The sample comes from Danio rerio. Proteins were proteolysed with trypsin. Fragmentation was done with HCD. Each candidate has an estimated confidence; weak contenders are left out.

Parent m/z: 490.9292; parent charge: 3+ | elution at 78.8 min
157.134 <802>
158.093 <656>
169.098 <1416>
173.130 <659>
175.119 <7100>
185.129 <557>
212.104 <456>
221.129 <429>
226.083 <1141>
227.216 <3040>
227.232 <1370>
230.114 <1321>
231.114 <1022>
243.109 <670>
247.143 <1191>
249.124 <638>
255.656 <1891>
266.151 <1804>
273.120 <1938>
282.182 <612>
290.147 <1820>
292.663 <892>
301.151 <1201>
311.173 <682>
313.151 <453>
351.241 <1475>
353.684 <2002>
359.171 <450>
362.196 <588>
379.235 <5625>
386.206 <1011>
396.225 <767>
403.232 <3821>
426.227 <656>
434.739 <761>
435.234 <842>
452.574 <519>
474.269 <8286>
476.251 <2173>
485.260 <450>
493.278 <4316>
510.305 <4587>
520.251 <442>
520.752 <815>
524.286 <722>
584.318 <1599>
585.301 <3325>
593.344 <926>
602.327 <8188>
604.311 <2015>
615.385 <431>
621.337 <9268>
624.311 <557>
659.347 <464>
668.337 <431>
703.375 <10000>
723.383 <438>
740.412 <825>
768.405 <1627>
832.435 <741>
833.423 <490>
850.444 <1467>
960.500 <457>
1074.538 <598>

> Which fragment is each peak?
175.119 [y1+] | 290.147 [y2+] | 403.232 [y3+] | 474.269 [y4+] | 602.327 [y5+] | 703.375 [y6+] | 850.444 [y7+] | 426.227 [y11+++] | 266.151 [b3+] | 379.235 [b4+] | 493.278 [b5+] | 621.337 [b6+] | 768.405 [b7+] | 158.093 [y1-NH3+] | 273.120 [y2-NH3+] | 386.206 [y3-NH3+] | 584.318 [y5-H2O+] | 585.301 [y5-NH3+] | 292.663 [y5-H2O++] | 832.435 [y7-H2O+] | 833.423 [y7-NH3+] | 960.500 [y8-H2O+] | 1074.538 [y9-H2O+] | 476.251 [b5-NH3+] | 604.311 [b6-NH3+] | 351.241 [a4+] | 593.344 [a6+] | 740.412 [a7+] | 157.134 [internal-AI-CO] | 169.098 [internal-PA] | 185.129 [internal-AI] | 212.104 [internal-TQ-H2O] | 221.129 [internal-FT-CO] | 230.114 [internal-TQ] | 231.114 [internal-FT-H2O] | 243.109 [internal-NQ] | 249.124 [internal-FT] | 282.182 [internal-PAI] | 301.151 [internal-TQA] | 396.225 [internal-PAIN] | 524.286 [internal-PAINQ]

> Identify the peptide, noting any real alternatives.
PPAINQFTQALDR
Confidence in the match: secure, 99%